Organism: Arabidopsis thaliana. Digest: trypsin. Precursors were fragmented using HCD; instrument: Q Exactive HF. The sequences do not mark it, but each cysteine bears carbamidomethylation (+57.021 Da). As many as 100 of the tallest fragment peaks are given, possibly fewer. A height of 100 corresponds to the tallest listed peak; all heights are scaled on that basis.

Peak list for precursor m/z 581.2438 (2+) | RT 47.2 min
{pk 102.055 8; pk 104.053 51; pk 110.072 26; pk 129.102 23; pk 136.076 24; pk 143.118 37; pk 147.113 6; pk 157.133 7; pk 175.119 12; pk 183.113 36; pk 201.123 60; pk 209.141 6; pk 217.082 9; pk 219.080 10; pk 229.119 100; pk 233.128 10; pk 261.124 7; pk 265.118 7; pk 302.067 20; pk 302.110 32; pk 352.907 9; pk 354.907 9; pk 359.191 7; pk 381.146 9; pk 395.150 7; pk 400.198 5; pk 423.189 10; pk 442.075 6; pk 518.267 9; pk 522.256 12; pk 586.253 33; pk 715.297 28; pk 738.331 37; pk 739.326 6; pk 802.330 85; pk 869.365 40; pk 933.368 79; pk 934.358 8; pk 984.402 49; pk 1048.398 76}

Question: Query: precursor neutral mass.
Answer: With 1.00728 as the proton mass, (m/z − 1.00728) × 2 = 1160.473 Da.

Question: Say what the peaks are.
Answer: 147.113 (y1), 423.189 (y3), 586.253 (y4), 715.297 (y5), 802.330 (y6), 933.368 (y7), 1048.398 (y8), 229.119 (b2), 129.102 (y1-H2O), 359.191 (y3-CH4SO), 522.256 (y4-CH4SO), 738.331 (y6-CH4SO), 869.365 (y7-CH4SO), 984.402 (y8-CH4SO), 201.123 (a2), 217.082 (internal SE), 219.080 (internal MS), 102.055 (imm E), 104.053 (imm M), 136.076 (imm Y)

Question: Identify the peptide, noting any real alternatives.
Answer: {"IDMSEYM[+15.9949]EK": 0.99}

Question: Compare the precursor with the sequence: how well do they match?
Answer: Computed m/z 581.2438, giving +0.1 ppm error.

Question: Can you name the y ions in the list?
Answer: y1, y3, y4, y5, y6, y7 and y8.

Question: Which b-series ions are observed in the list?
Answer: b2.

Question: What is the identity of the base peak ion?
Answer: m/z 229.119 = b2; the first 2 residues (ID), charge 1+.